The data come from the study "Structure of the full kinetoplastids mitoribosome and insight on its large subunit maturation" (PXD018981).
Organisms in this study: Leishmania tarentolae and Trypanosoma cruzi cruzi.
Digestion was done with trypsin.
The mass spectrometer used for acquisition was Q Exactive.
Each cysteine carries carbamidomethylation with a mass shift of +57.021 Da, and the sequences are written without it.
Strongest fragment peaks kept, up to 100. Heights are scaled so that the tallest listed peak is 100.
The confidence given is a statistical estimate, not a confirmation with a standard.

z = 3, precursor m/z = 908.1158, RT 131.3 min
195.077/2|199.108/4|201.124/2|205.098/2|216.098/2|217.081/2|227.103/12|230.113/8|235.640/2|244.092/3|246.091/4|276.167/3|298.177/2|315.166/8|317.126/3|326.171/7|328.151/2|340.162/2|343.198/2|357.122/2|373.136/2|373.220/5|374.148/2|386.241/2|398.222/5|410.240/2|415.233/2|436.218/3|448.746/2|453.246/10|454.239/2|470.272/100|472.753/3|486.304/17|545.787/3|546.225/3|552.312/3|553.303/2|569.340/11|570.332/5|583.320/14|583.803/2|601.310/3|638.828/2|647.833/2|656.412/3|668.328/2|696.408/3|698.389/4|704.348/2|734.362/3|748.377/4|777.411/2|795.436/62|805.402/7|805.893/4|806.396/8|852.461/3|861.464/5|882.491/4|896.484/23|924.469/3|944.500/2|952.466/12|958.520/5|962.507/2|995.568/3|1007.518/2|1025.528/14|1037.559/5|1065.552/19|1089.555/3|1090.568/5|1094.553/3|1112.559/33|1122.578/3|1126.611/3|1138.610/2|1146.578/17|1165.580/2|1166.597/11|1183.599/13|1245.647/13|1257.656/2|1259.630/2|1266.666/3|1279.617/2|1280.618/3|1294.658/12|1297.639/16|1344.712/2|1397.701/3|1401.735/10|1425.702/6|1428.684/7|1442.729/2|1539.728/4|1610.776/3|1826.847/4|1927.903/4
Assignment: GFPFREAFLTQMNASETPEVPPTR 0.99
Mass error: +1.3 ppm
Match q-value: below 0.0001
Species: Leishmania tarentolae
Marked peaks: y4 at 470.272, y7 at 795.436, y10 at 1112.559, y8 at 896.484, b9 at 1065.552, y12 at 1297.639, y9 at 1025.528, y11 at 1183.599, internal PE at 227.103, b11 at 1294.658, b8 at 952.466, y5 at 569.340, b10 at 1166.597, y4-NH3 at 453.246, internal TQ at 230.113, b14^2 13C at 806.396, y13 at 1428.684, b7 at 805.402, internal PEV at 326.171, b12 at 1425.702, y3 at 373.220, y7^2 at 398.222, a9 at 1037.559, internal PFREAF at 748.377, b14^2 at 805.893, b16 at 1826.847, internal MN at 246.091, internal TP at 199.108, y6 at 698.389, b17 at 1927.903, a12 at 1397.701, y12-NH3 at 1280.618, b14 at 1610.776, b6 at 734.362, internal MNA at 317.126, y10-H2O at 1094.553, a8 at 924.469, internal PFREA at 601.310, y2 at 276.167, y5-NH3 at 552.312, a11 at 1266.666, b12-H2O^2 at 704.348, b11-H2O^2 at 638.828, b2 at 205.098, y9-H2O at 1007.518, internal ETP at 328.151, b11^2 at 647.833, y4^2 at 235.640, a10 at 1138.610, internal QMN at 374.148, internal SE at 217.081, y22^2 at 1259.630, y12-H2O at 1279.617, internal LTQ at 343.198, b10^2 at 583.803, y11-H2O at 1165.580, y8^2 at 448.746
Likely also present: NEEANMMLWIPAGNPK (2+, m/z 907.93): b2 at 244.092, b3 at 373.136, y4 at 415.233, y6 at 583.320, y7 at 696.408, y9 at 995.568, y10 at 1126.611, y11 at 1257.656, y13 at 1442.729